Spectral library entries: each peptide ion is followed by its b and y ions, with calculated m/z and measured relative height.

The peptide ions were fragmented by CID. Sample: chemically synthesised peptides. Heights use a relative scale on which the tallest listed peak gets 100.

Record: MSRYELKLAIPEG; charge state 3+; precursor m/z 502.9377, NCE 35
302.135 / 30 y(3)
364.221 / 2 y(7)++
375.181 / 3 b(3)
390.689 / 2 b(6)++
415.219 / 9 y(4)
420.763 / 1 y(8)++
454.737 / 3 b(7)++
485.284 / 11 y(9)++
486.256 / 8 y(5)
511.279 / 2 b(8)++
546.797 / 14 b(9)++
603.339 / 100 b(10)++
644.867 / 2 y(11)++
651.866 / 12 b(11)++
667.287 / 2 b(5)
688.383 / 3 y(12)++
716.387 / 36 b(12)++
780.371 / 6 b(6)

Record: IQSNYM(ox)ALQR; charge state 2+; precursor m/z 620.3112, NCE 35
242.150 / 20 b(2)
303.178 / 9 y(2)
329.182 / 4 b(3)
416.262 / 8 y(3)
443.225 / 2 b(4)
487.299 / 13 y(4)
499.740 / 4 y(8)++
563.769 / 16 y(9)++
606.288 / 4 b(5)
634.334 / 14 y(5)
753.324 / 3 b(6)
797.397 / 13 y(6)
824.361 / 2 b(7)
911.440 / 13 y(7)
937.445 / 3 b(8)
998.472 / 100 y(8)
1065.503 / 4 b(9)

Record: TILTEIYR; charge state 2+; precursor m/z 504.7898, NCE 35
175.119 / 3 y(1)
215.139 / 32 b(2)
328.223 / 9 b(3)
338.182 / 6 y(2)
397.724 / 8 y(6)++
429.271 / 4 b(4)
451.266 / 7 y(3)
454.266 / 1 y(7)++
558.313 / 7 b(5)
580.309 / 9 y(4)
671.397 / 3 b(6)
681.357 / 28 y(5)
794.441 / 100 y(6)
834.461 / 2 b(7)